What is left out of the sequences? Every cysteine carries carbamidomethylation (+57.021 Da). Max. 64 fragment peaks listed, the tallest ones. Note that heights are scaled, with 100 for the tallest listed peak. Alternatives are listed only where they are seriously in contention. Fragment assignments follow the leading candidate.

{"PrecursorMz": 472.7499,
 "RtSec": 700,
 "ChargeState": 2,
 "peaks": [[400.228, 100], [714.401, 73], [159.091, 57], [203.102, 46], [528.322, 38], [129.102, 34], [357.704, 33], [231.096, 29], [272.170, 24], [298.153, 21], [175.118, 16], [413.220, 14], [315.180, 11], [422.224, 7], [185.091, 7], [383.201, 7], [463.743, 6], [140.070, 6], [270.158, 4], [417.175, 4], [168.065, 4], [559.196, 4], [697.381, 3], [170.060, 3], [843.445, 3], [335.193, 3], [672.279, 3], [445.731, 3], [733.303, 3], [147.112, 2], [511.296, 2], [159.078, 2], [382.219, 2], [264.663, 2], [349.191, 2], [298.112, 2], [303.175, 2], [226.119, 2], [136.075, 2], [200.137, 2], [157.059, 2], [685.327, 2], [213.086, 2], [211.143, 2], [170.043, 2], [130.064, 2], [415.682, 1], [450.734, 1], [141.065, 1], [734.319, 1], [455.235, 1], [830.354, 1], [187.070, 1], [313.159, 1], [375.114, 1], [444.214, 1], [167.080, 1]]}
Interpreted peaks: y1 = 175.118; y2 = 303.175; y3 = 400.228; y4 = 528.322; y4^2+ = 264.663; y5 = 714.401; y5^2+ = 357.704; y6 = 843.445; y6^2+ = 422.224; b2 = 231.096; b3 = 417.175; y3-H2O = 382.219; y3-NH3 = 383.201; y4-NH3 = 511.296; y5-NH3 = 697.381; y5-NH3^2+ = 349.191; y6-H2O^2+ = 413.220; b2-H2O = 213.086; a2 = 203.102; precursor-H2O^2+ = 463.743; PQ internal = 226.119; WK internal = 315.180; W immonium = 159.091
Candidate: TEWKPQR [high, 99%]
Formula: C42H65N13O12; Theoretical neutral mass: 943.4876 Da; Mass error: -2.5 ppm; Explained intensity: 75%; Bond coverage: 6 of 6; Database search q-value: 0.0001; Protein match: Laminin subunit beta-1 (lam-1, O44565); Position in protein: 85-91; Protein's organism: Caenorhabditis elegans; Order not shown by the fragments: none

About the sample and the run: The sample was sourced from Caenorhabditis elegans. Conditions of this sample: material: embryos; treatment: heat stress (26 °C); extract: GFP-Trap immunoprecipitation. Cleavage enzyme: trypsin. Instrument: Orbitrap Exploris 480, HCD.